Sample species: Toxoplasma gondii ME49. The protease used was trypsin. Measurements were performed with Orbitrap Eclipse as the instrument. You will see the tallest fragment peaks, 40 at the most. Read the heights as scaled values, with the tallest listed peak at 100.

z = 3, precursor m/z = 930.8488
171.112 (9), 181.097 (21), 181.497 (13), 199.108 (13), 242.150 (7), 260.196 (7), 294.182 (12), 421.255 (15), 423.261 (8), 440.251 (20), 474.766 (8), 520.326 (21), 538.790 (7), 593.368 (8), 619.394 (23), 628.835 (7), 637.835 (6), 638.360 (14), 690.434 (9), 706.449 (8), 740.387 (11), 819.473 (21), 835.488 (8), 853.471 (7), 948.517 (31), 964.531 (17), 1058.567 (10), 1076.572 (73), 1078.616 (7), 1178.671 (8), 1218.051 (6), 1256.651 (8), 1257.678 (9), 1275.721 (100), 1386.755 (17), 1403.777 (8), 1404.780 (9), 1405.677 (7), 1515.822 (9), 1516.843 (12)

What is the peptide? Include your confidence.
LVAHVVAEEQPTLQPTLEELGIYLK
Certainty: 99%

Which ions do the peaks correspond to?
1275.721: y11; 1076.572: b10; 948.517: b9; 619.394: b6; 819.473: b8; 181.097: int(PT-H2O); 520.326: b5; 440.251: int(QPTL); 1386.755: y12-NH3; 964.531: y8; 421.255: b4; 638.360: y11^2; 199.108: int(PT); 1516.843: y13; 1058.567: b10-H2O; 1515.822: b14; 1404.780: y12 13C; 690.434: b7; 171.112: int(VA); 1257.678: b23-NH3^2; 1178.671: y10; 423.261: y3; 706.449: y6; 474.766: b9^2; 835.488: y7; 1403.777: y12; 1256.651: b12-H2O; 593.368: y5; 628.835: b12-H2O^2; 538.790: b10^2; 242.150: int(LQ); 260.196: y2; 637.835: b12^2

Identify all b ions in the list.
b4, b5, b6, b7, b8, b9, b10, b12 and b14.